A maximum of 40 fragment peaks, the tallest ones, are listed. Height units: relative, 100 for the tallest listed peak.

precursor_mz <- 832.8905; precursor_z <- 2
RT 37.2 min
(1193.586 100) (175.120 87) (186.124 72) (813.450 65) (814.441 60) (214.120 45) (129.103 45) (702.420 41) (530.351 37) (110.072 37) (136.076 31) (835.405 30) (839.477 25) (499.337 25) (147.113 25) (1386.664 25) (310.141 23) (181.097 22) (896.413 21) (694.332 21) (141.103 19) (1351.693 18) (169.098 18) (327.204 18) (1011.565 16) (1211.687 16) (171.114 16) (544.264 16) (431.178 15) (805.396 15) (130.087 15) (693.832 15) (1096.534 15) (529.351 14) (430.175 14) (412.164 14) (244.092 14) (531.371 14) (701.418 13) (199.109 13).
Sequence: GSPTEPSLSYDDQIR
Assignment confidence: fairly confident, 90%
Elemental formula: C70H109N19O28
Theoretical neutral mass: 1663.7689 Da
Precursor error: -1.5 ppm
Intensity explained: 26%
Bonds covered: 4 of 14
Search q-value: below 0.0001
Stretches of unproven order: G1-E5, S7-L8, S9-I14
Marked peaks:
* 136.076 = imm. Y
* 175.120 = y(1)
* 214.120 = a(3)
* 896.413 = y(7)
* 1096.534 = y(9)
* 1193.586 = y(10)

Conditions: The proteins underwent trypsin digestion. Precursor fragmentation: HCD.